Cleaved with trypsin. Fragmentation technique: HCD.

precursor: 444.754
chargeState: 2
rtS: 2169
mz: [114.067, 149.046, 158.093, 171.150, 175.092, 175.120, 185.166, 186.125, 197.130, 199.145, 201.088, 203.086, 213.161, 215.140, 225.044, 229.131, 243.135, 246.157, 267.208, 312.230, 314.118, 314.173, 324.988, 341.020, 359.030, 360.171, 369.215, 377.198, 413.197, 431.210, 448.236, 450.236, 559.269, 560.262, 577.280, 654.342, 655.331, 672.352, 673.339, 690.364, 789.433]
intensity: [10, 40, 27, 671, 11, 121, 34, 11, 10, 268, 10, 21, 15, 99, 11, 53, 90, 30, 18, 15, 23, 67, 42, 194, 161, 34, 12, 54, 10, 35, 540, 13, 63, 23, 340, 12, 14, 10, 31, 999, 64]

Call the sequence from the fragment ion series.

Converting the precursor at m/z 444.754 (2+) to neutral mass gives 887.493 Da.

Take water plus a proton (19.018) as the start and read the y series from the C-terminus:
y1 175.120: +156.102 = R
y2 246.157: +71.037 = A
y3 377.198: +131.041 = M
y4 448.236: +71.038 = A
y5 577.280: +129.044 = E
y6 690.364: +113.084 = L/I
y7 789.433: +99.069 = V
Step from the final y ion to the whole peptide (MH+): 99.07 = V

Stepping through the b ions from the N-terminus, beginning from a proton (1.007):
b2 199.145: +198.138 = tentatively V + V
b3 312.230: +113.085 = L/I

The peptide assignment is VVLEAMAR, for which the calculated mass is 887.490 Da. Telling L from I takes more than these masses.

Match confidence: 99%
Fragment ions: 158.09 [y1-NH3], 171.15 [a2], 175.09 [int(AM-CO)], 175.12 [y1], 185.17 [int(VL-CO)], 199.15 [b2], 201.09 [int(EA)], 203.09 [int(AM)], 213.16 [int(VL)], 215.14 [int(LE-CO)], 229.13 [y2-NH3], 243.14 [int(LE)], 246.16 [y2], 312.23 [b3], 314.17 [int(LEA)], 360.17 [y3-NH3], 377.20 [y3], 431.21 [y4-NH3], 448.24 [y4], 559.27 [y5-H2O], 577.28 [y5], 672.35 [y6-H2O], 673.34 [y6-NH3], 690.36 [y6], 789.43 [y7]